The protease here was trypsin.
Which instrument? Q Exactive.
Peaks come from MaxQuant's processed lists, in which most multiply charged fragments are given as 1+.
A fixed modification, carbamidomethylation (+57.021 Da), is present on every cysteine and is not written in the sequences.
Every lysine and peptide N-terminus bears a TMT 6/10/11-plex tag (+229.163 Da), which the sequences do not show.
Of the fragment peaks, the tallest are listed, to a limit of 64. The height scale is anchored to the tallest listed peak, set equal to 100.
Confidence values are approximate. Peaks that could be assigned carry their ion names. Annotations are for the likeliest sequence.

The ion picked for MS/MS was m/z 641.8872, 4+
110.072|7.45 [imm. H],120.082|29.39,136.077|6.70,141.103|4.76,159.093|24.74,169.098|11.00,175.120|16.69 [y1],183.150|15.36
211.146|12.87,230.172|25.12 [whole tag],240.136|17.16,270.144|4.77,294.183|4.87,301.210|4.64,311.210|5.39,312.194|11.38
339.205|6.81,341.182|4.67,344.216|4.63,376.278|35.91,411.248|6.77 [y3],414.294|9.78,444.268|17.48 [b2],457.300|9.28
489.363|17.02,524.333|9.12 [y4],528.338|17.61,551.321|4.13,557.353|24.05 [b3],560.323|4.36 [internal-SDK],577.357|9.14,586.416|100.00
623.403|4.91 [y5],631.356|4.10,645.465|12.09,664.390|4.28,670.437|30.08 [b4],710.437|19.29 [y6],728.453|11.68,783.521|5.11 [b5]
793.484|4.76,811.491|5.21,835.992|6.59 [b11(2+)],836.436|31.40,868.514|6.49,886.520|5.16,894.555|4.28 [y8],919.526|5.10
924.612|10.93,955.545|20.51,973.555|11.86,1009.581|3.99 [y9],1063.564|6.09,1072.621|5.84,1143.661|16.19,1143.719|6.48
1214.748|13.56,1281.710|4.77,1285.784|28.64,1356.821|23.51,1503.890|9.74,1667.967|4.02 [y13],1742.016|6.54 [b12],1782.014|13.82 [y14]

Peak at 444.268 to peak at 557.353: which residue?
Peak-to-peak difference 113.085; matches leucine or isoleucine (L/I), residue mass 113.084.

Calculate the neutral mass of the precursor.
Neutral mass: 2563.520 Da; formula: (m/z − 1.00728) × 4.

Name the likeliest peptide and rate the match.
VDILINSDKVDALSVIVHR
Estimated confidence: confident, 99%
Probable second peptide in the scan: NIALSTGSVAWPLTPAAVPLK (4+), giving y1 376.278, b2 457.300, y2 489.363, b3 528.338, y3 586.416, b5 728.453, b7 886.520, y7 924.612, b8 973.555, b9 1072.621, b10 1143.661